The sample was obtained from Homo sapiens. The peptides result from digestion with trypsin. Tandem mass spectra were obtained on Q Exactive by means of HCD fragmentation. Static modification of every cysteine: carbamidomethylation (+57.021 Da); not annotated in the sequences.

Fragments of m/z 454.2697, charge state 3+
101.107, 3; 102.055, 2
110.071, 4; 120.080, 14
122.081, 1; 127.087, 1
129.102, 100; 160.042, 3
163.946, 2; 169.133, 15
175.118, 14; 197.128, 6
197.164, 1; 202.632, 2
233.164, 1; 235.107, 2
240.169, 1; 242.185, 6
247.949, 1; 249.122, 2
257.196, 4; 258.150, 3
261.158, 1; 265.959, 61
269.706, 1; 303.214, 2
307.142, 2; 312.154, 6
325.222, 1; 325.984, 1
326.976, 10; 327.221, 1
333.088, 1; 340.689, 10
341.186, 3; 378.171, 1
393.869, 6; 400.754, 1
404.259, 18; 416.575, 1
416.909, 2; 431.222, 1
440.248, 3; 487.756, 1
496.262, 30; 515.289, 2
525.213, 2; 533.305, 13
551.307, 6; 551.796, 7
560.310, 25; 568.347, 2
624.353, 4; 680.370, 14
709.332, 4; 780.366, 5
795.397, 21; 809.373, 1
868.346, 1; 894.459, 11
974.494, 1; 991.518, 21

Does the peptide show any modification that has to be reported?
No modifications to list.

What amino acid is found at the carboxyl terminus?
Arginine, i.e. R.

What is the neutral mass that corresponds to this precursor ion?
The neutral mass is 1359.787 Da, from (m/z − 1.00728) × 3.

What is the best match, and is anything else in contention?
LKKPVDFETKR (prob. 0.99)

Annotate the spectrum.
101.107 imm. K | 102.055 imm. E | 120.080 imm. F | 169.133 int PV-CO | 175.118 y1 | 197.128 int PV | 202.632 y3++ | 242.185 b2 | 257.196 int KK | 258.150 y4-H2O++ | 303.214 y2 | 312.154 int PVD | 325.222 int KPV | 340.689 y5++ | 404.259 y3 | 416.575 y10+++ | 416.909 y10+++ M+1 | 440.248 int KPVD | 496.262 y8++ | 515.289 y4-H2O | 533.305 y4 | 551.307 y9-H2O++ | 551.796 y9-NH3++ | 560.310 y9++ | 624.353 y10++ | 680.370 y5 | 795.397 y6 | 894.459 y7 | 974.494 y8-NH3 | 991.518 y8